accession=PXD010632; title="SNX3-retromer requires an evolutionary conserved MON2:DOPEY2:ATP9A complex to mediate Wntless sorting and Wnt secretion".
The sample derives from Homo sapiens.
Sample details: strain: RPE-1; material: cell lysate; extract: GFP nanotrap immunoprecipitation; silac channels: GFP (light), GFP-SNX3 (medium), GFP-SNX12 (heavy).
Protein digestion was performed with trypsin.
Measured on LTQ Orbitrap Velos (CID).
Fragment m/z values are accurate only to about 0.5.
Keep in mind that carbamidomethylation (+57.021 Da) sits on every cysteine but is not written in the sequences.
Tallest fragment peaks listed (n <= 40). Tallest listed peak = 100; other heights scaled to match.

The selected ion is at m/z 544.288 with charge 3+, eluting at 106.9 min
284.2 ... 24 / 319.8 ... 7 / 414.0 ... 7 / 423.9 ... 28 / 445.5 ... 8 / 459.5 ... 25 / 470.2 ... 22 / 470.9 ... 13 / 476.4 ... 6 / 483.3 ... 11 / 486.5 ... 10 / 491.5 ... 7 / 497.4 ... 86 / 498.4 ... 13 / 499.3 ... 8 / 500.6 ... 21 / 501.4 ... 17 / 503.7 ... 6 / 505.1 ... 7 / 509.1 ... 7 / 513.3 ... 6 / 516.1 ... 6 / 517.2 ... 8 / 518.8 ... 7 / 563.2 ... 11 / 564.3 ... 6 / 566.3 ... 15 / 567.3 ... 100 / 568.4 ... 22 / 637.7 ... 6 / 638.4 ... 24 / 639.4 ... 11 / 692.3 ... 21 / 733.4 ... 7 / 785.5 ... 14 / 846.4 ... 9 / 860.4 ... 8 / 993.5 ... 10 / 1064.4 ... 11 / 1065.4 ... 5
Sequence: LHFFM[+15.9949]PGFAPLTAR[+10.0083]
ID confidence: very likely
Close rivals: none in contention
Formula: C72[13C]6H113N15[15N]4O17S
Calculated mass: 1629.8365 Da
Explained intensity: 63%
Bonds covered: 6 of 13
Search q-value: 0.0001
Source protein: Tubulin beta-3 chain (TUBB3, Q13509)
Position in protein: 263-276
Species: Homo sapiens
Measured neutral mass: 1629.842 Da
Residues the ladder does not order: L1-M5, P6-G7, T12-R14
Annotation:
- 567.3: y5
- 497.4: b8^2
- 423.9: b7^2
- 284.2: y5^2
- 638.4: y6
- 568.4: y5 iso1
- 470.2: y4
- 692.3: b5
- 785.5: y7
- 639.4: y6 iso1
- 1064.4: b9
- 993.5: b8
- 846.4: b7
- 319.8: y6^2
- 637.7: b11^2
- 1065.4: b9 iso1